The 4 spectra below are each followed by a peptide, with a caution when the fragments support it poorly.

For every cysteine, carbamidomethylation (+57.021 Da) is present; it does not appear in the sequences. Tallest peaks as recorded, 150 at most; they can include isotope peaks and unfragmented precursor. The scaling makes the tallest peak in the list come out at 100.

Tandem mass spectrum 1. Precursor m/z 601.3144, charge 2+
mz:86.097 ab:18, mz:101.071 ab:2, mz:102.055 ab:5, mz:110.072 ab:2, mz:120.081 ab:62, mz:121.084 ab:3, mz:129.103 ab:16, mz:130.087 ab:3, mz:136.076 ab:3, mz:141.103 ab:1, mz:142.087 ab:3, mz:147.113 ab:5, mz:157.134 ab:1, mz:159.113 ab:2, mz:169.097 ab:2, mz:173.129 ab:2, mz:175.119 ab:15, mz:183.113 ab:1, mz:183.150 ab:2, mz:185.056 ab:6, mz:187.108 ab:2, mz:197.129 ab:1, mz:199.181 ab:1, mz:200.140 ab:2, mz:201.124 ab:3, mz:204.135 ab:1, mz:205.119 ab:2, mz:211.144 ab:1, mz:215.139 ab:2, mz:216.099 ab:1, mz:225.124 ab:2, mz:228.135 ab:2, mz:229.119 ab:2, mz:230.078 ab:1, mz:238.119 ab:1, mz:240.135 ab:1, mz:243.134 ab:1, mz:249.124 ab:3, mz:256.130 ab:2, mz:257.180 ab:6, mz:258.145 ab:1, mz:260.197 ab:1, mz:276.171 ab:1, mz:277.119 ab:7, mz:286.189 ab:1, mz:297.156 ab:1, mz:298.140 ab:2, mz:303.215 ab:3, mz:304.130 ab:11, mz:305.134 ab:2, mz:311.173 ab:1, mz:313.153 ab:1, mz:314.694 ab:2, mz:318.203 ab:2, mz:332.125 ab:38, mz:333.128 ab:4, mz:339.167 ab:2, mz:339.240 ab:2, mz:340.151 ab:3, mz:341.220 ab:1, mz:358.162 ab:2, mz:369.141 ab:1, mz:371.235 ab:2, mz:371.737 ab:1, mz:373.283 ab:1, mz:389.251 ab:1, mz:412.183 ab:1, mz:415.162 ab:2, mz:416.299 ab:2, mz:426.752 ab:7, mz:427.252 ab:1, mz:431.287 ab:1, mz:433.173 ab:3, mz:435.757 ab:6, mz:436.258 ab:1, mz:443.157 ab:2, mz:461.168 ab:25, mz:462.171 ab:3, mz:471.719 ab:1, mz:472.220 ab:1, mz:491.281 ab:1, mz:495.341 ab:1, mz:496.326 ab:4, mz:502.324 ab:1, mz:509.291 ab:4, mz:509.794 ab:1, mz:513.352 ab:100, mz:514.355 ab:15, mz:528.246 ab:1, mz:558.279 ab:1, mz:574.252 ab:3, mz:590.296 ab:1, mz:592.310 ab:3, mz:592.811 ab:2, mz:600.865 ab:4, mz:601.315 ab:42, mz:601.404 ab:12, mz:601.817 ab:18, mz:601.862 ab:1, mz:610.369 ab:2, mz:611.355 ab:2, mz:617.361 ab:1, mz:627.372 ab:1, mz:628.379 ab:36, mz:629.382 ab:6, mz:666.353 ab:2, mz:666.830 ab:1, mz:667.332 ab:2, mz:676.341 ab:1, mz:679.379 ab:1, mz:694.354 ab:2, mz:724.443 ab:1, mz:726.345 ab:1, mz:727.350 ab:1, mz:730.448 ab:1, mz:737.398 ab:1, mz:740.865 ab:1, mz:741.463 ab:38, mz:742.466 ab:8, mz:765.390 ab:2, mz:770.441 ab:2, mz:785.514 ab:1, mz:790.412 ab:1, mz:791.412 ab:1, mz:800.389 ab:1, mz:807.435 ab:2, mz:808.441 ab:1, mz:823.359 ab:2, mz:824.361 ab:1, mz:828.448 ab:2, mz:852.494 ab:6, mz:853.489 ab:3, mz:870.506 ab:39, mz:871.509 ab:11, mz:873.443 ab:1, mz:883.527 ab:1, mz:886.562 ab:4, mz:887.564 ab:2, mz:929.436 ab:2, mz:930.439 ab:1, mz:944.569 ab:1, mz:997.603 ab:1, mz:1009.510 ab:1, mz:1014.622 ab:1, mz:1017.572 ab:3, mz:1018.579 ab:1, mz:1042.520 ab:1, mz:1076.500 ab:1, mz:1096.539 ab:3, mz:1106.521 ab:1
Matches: no reliable match

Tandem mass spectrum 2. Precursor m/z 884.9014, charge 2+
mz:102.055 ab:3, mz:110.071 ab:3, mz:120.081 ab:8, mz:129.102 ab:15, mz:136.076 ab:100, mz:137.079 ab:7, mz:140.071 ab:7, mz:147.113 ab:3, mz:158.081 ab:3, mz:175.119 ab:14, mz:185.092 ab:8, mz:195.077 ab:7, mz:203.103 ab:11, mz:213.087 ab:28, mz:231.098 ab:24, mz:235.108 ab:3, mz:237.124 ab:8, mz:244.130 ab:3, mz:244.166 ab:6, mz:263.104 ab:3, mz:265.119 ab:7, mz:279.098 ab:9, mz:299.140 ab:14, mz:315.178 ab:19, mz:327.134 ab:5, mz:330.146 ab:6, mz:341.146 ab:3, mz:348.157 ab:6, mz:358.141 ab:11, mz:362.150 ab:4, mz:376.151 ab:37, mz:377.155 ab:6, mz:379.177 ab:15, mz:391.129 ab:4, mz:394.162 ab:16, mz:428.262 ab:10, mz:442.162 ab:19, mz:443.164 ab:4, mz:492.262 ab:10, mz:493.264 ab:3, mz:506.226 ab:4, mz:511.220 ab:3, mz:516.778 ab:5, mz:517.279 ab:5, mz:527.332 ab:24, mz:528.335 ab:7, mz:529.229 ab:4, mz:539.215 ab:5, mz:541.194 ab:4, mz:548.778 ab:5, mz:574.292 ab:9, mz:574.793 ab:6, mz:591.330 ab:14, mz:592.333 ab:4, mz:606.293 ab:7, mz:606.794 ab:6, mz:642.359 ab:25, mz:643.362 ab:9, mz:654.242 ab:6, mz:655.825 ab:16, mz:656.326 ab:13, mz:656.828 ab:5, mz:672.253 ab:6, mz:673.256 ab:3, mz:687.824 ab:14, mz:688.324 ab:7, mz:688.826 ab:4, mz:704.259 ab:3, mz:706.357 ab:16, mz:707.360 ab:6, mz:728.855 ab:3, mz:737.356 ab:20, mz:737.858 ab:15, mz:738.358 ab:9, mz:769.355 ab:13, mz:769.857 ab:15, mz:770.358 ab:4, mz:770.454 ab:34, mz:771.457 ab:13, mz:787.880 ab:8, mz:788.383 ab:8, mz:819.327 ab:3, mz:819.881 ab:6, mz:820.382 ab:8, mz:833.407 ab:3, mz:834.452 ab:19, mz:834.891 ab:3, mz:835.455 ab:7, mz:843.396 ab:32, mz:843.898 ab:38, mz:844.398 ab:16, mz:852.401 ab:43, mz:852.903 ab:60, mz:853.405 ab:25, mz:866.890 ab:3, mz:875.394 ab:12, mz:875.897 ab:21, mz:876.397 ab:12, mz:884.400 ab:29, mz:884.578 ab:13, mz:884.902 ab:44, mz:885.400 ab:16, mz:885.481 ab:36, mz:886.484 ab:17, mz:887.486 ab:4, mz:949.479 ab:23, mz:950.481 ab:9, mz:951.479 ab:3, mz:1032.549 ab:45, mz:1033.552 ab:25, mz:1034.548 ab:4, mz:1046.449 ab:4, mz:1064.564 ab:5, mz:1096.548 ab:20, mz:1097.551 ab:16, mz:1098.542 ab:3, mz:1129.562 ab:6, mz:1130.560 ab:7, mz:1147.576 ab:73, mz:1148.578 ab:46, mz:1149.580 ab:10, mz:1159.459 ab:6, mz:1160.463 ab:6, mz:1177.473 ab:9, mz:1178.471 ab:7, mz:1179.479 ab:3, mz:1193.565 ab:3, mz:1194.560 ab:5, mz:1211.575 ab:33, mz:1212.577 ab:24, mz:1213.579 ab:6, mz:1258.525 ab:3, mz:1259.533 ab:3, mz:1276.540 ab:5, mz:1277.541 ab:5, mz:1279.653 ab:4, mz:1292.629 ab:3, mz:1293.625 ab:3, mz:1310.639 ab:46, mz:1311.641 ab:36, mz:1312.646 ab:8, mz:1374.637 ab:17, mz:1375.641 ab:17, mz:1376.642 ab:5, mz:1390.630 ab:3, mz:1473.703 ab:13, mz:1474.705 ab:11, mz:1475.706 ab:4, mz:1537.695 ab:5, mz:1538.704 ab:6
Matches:
1) ETYYDFDKDVIGM(ox)R at M+1, probability 0.99
Peak identities:
Imm-Y: 136.076
y10-CH4SO: 1147.576
prec-CH4SO^2+i: 852.903
y10-CH4SO+i: 1148.578
y11-CH4SO: 1310.639
y9-CH4SO: 1032.549
prec^2+i: 884.902
prec-CH4SO^2: 852.401
b3-H2O: 376.151
y11-CH4SO+i: 1311.641
y8-CH4SO: 885.481
y7-CH4SO: 770.454
y10: 1211.575
prec^2: 884.400
b2-H2O: 213.087
y6-CH4SO: 642.359
y9-CH4SO+i: 1033.552
prec-CH4SO^2+2i: 853.405
y5-CH4SO: 527.332
b2: 231.098
y10+i: 1212.577
y8: 949.479
prec-H2O^2+i: 875.897
y12-CH4SO^2: 737.356
y9: 1096.548
y3-CH4SO: 315.178
int YYD: 442.162
y7: 834.452
y8-CH4SO+i: 886.484
y11+i: 1375.641
y11: 1374.637
prec^2+2i: 885.400
y6: 706.357
y9+i: 1097.551
y11-CH4SO^2: 655.825
b3: 394.162
y3: 379.177
y12-CH4SO^2+i: 737.858
y12^2+i: 769.857
int YY-CO: 299.140
y5: 591.330
y1: 175.119
y11^2: 687.824
y11-CH4SO^2+i: 656.326
y12-CH4SO: 1473.703
y7-CH4SO+i: 771.457
y12^2: 769.355
prec-H2O^2+2i: 876.397
prec-H2O^2: 875.394
a2: 203.103
y12-CH4SO+i: 1474.705
y4: 492.262
y4-CH4SO: 428.262
y10-CH4SO+2i: 1149.580
int YD: 279.098
y10-CH4SO^2: 574.292
y8+i: 950.481
b9: 1177.473
y6-CH4SO+i: 643.362
y12-CH4SO^2+2i: 738.358
y13-CH4SO^2+i: 788.383
Imm-F: 120.081
y13^2+i: 820.382
y11-CH4SO+2i: 1312.646
y13-CH4SO^2: 787.880
int TY-CO: 237.124
b9+i: 1178.471
y10^2: 606.293
y11^2+i: 688.324
Imm-Y+i: 137.079
y5-CH4SO+i: 528.335
y7+i: 835.455
int TY: 265.119
b3-H2O+i: 377.155
y13^2: 819.881
b9-H2O: 1159.459
y10-CH4SO^2+i: 574.793
b5-H2O: 654.242
y6+i: 707.360
y12+i: 1538.704
b9-H2O+i: 1160.463
y10+2i: 1213.579
b5: 672.253
y10^2+i: 606.794
y9^2: 548.778
y11-CH4SO^2+2i: 656.828
b4-H2O: 539.215
b10+i: 1277.541
y12: 1537.695
y11+2i: 1376.642
y9-CH4SO^2+i: 517.279
y9-CH4SO^2: 516.778
b10: 1276.540
y10-NH3: 1194.560
int YY: 327.134
y12^2+2i: 770.358
y5+i: 592.333
y12-CH4SO+2i: 1475.706
int YDFD: 541.194
y11^2+2i: 688.826
int DFDK: 506.226
y9-CH4SO+2i: 1034.548
int YYD+i: 443.164
y8-CH4SO+2i: 887.486
y3-NH3: 362.150
y10-H2O: 1193.565
y9+2i: 1098.542
b6: 819.327
b10-H2O: 1258.525
y8+2i: 951.479
b9+2i: 1179.479
int DK: 244.130
b10-H2O+i: 1259.533
a1: 102.055
int DF-CO: 235.108
y4+i: 493.264
int DF: 263.104
b5+i: 673.256

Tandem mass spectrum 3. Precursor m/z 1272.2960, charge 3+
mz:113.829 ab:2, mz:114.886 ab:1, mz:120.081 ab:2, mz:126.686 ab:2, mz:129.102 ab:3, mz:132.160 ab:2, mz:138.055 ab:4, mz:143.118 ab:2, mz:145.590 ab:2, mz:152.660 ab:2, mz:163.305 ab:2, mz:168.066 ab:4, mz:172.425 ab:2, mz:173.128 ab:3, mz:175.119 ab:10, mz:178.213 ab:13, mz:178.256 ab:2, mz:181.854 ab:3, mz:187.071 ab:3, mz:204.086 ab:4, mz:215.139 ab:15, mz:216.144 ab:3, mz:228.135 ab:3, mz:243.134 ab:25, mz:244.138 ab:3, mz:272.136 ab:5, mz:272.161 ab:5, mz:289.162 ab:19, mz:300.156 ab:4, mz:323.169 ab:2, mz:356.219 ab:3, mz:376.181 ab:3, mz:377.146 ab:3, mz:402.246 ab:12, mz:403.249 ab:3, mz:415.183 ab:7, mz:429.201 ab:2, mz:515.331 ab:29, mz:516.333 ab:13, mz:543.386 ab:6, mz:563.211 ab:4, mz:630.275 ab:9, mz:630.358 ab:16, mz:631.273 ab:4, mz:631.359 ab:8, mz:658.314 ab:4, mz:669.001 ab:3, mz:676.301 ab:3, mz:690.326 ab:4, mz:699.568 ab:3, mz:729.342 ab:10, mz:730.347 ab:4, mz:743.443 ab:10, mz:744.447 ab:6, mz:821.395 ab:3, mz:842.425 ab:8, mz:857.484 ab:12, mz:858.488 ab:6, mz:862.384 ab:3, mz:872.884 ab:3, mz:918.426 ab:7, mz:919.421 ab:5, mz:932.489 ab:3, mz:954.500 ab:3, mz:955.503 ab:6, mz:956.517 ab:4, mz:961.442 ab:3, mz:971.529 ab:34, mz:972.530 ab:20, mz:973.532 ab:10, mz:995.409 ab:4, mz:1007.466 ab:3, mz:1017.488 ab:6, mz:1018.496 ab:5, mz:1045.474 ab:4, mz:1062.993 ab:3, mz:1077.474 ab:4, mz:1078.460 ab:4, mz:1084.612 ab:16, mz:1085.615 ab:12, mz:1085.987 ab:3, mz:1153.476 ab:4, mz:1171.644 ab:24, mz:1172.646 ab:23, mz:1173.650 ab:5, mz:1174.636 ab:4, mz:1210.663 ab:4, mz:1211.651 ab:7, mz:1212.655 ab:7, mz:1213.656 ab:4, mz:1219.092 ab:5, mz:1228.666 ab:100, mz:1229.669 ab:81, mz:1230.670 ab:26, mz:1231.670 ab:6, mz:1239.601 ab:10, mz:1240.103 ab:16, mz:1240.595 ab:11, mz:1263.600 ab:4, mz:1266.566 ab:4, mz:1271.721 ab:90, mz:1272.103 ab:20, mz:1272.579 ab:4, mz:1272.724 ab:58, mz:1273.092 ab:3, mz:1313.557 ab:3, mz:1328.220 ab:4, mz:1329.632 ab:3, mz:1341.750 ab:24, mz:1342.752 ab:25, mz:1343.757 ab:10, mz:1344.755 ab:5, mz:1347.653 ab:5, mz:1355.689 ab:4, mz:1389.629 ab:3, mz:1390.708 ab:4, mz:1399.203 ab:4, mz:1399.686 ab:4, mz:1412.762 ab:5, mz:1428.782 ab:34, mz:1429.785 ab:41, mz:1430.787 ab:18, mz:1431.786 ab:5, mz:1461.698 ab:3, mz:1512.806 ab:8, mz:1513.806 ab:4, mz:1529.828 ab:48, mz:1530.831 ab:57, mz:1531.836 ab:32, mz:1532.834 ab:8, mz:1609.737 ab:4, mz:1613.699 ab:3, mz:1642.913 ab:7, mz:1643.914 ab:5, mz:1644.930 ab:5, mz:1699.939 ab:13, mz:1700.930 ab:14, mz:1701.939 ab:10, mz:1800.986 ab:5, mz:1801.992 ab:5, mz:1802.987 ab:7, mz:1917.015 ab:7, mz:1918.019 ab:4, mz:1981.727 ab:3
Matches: no confident match

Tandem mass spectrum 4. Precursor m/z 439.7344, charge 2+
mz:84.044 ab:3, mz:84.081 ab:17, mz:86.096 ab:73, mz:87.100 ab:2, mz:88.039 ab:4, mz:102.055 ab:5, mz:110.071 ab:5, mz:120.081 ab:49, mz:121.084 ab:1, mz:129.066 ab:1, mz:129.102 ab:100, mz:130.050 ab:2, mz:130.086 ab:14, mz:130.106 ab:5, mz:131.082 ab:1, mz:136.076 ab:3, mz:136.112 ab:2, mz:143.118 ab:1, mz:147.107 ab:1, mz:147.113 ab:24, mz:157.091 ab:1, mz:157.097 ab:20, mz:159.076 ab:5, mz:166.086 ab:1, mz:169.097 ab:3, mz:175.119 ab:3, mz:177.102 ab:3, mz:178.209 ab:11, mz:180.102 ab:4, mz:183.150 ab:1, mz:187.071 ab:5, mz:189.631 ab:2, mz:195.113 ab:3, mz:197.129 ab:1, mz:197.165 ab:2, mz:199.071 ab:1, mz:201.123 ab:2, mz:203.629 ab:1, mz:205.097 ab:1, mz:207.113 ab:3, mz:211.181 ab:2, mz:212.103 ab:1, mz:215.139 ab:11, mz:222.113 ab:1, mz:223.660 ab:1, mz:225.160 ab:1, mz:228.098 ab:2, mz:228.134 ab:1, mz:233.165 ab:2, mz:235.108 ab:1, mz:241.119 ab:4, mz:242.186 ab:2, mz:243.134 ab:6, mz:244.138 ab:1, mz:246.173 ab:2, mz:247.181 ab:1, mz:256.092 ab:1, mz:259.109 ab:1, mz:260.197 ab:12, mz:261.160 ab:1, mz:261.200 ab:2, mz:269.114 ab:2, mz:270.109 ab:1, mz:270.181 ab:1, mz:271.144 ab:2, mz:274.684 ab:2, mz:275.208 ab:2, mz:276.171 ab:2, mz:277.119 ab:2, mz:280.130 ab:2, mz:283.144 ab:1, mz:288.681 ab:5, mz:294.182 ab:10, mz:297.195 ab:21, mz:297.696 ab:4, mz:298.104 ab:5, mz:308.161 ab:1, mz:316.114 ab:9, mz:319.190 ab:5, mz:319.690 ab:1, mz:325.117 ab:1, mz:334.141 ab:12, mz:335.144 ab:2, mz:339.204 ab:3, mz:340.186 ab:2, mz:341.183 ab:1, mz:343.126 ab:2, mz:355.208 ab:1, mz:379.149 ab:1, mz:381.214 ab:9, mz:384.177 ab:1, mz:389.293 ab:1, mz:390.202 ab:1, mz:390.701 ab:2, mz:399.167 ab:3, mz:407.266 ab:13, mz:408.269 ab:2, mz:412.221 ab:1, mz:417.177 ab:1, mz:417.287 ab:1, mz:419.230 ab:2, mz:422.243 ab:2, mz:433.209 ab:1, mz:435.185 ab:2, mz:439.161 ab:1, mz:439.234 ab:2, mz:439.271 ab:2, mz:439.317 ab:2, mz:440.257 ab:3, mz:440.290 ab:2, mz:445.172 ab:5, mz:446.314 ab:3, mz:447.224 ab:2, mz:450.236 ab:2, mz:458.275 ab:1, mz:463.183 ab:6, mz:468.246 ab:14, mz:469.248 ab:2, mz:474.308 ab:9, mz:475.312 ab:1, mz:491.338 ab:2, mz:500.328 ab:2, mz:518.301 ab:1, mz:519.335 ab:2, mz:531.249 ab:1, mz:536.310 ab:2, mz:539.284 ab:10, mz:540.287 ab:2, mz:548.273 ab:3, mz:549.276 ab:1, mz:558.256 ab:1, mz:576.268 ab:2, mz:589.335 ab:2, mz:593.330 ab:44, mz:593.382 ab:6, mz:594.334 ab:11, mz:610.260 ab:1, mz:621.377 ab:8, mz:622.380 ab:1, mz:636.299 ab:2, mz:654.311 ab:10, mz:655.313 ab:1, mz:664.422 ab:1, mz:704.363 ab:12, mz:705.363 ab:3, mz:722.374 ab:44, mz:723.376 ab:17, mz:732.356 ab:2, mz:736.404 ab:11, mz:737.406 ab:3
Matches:
1) (ac)-IEGEFLK at M+1, probability 0.90
Peak identities:
y1-H2O: 129.102
Imm-L/I: 86.096
Imm-F: 120.081
y6: 722.374
y5: 593.330
y1: 147.113
Imm-K-NH3: 84.081
y6+i: 723.376
y1-NH3: 130.086
y3: 407.266
y6-H2O: 704.363
y2: 260.197
int GEF: 334.141
y5+i: 594.334
int EGE: 316.114
int EGEF: 463.183
Imm-E: 102.055
int EGE-H2O: 298.104
y1-H2O+i: 130.106
Imm-E-H2O: 84.044
y6-H2O+i: 705.363
prec^2: 439.234
y3+i: 408.269
Imm-L/I+i: 87.100
y4: 536.310
y2-H2O: 242.186
int GEFL: 447.224
int GEF+i: 335.144
y2+i: 261.200
Imm-F+i: 121.084
int EFL: 390.202
y4-H2O: 518.301

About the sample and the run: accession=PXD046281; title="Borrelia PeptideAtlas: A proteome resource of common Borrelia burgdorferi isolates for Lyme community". Taxon: Borreliella burgdorferi.